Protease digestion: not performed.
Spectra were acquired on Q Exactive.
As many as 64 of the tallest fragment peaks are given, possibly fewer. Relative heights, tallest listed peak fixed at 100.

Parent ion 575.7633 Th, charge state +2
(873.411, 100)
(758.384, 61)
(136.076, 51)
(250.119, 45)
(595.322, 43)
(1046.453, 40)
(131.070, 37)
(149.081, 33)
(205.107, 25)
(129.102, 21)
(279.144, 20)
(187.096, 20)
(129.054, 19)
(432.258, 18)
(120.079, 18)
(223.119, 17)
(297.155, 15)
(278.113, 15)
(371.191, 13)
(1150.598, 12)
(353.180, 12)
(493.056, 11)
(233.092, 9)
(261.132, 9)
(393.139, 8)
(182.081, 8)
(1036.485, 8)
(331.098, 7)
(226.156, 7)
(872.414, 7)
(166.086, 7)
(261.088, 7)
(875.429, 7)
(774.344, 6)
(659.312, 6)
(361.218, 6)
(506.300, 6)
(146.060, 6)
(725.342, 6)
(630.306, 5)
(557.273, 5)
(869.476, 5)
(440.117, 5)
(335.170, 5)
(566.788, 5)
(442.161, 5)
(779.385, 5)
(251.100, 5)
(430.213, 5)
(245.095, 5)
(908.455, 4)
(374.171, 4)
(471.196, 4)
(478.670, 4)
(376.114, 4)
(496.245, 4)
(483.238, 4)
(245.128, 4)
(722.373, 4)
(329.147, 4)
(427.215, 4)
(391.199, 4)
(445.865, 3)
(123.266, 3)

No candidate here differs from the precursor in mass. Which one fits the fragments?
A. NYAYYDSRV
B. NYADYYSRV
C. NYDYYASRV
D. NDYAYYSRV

Best fit: C
Count the b and y ions that match: 4 for A, 4 for B, 8 for C and 4 for D.

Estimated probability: 99%
Peak assignments: 136.076 = immonium Y, 250.119 = a2, 261.088 = b2-NH3, 278.113 = b2, 361.218 = y3, 376.114 = b3-NH3, 393.139 = b3, 432.258 = y4, 442.161 = internal YDY, 595.322 = y5, 758.384 = y6, 873.411 = y7, 1036.485 = y8